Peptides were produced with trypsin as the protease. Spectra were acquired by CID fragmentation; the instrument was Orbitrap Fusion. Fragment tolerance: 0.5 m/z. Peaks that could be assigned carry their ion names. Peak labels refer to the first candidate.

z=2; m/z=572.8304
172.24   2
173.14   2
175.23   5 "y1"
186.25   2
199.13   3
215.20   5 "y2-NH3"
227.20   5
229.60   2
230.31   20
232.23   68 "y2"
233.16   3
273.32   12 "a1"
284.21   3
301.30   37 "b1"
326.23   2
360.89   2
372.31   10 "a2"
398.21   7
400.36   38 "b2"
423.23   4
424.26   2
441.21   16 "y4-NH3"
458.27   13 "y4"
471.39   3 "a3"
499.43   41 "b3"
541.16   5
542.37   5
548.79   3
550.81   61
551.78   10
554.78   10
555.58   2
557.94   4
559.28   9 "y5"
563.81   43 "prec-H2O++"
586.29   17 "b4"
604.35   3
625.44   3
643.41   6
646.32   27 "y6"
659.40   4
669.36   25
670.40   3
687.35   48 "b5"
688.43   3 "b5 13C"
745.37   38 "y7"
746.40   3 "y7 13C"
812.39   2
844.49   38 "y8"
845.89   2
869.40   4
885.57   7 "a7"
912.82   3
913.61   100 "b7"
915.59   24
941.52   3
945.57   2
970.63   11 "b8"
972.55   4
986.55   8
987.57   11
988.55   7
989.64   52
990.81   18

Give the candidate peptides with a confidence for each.
(+229.16)-AVVSTPEGR (confident, 99%)

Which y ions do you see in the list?
y1, y2, y4, y5, y6, y7 and y8.

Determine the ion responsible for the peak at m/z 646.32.
At m/z 646.32 the ion is y6, which denotes the last 6 residues (STPEGR), charge 1+.